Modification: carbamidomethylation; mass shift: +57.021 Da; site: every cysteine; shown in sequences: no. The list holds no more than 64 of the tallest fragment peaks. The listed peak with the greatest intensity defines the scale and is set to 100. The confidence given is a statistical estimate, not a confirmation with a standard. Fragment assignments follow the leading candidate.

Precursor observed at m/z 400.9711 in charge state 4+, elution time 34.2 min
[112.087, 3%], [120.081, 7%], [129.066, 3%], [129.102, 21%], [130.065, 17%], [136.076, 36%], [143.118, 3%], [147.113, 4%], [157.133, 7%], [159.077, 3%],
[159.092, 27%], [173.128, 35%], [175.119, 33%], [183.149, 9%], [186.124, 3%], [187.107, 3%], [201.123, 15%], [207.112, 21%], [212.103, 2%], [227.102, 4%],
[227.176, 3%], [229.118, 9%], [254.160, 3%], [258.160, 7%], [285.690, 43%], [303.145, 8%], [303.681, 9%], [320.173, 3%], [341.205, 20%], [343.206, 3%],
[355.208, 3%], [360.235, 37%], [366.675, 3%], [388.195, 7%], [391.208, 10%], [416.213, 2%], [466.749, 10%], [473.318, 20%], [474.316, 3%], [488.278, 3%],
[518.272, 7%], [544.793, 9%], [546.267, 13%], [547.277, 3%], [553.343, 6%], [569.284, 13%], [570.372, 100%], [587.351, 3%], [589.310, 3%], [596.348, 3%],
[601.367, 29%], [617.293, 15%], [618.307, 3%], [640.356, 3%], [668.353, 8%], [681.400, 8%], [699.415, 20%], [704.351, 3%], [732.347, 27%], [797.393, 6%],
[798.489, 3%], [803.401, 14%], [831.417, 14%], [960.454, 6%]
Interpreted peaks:
y1: 175.119
y3: 360.235
y4: 473.318
y5: 570.372
y5²⁺: 285.690
y6: 699.415
y7: 798.489
b3: 391.208
y3-NH3: 343.206
y5-NH3: 553.343
y6-H2O: 681.400
y6-H2O²⁺: 341.205
a2: 207.112
internal-GK: 186.124
internal-VE-CO: 201.123
internal-PE: 227.102
internal-VE: 229.118
internal-RP: 254.160
internal-YR: 320.173
internal-YRPE: 546.267
internal-RPEW: 569.284
R-NH3 immonium: 112.087
Y immonium: 136.076
W immonium: 159.092
Interpretation: AYRPEWVEPIGKR - very strong
Modifications: none
Chemical formula: C74H113N21O19
Monoisotopic mass: 1599.8522 Da
Bond coverage: 7 of 12
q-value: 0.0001
Residues the ladder does not order: A1-R3, P4-W6, G11-K12

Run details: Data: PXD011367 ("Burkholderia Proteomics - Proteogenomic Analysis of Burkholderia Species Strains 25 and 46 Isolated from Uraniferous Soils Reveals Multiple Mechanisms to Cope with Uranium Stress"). Sample from Burkholderia sp. H5.7(2011). Conditions of this sample: strain: SRS-46; genome: SAMN08567954; material: cells; treatment: uranyl nitrate; dose: 1000 µM uranium; time: 1 day; medium: 4 M medium with 0.04% yeast extract. Cleavage enzyme: trypsin. MS used: Q Exactive.